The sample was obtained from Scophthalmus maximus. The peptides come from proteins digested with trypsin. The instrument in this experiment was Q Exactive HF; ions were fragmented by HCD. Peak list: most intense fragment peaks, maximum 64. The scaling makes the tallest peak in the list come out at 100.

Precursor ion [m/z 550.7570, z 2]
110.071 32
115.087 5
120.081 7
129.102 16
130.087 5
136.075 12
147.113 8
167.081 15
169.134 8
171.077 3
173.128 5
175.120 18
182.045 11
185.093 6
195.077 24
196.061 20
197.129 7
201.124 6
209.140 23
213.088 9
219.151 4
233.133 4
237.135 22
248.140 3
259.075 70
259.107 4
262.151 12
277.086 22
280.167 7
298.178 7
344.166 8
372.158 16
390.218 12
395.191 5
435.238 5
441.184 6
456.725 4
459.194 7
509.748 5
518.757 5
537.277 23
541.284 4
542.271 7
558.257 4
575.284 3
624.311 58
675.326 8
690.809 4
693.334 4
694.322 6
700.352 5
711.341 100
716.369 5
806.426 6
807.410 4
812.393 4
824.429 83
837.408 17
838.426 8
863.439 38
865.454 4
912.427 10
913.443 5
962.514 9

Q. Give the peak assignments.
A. 120.081 (immonium F) | 173.128 (int. LS-CO) | 175.120 (y1) | 201.124 (int. LS) | 213.088 (b2-CH4SO) | 259.075 (b2-H2O) | 262.151 (y2) | 277.086 (b2) | 372.158 (b3-H2O) | 459.194 (b4-H2O) | 518.757 (precursor-CH4SO 2+) | 537.277 (y4) | 624.311 (y5) | 693.334 (y6-H2O) | 694.322 (y6-NH3) | 711.341 (y6) | 806.426 (y7-H2O) | 807.410 (y7-NH3) | 824.429 (y7)

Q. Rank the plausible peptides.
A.
  EM(ox)LSSFQSR, 99%

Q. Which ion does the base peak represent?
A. m/z 711.341 represents y6, namely the last 6 residues (SSFQSR), charge 1+.

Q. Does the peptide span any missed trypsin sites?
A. None.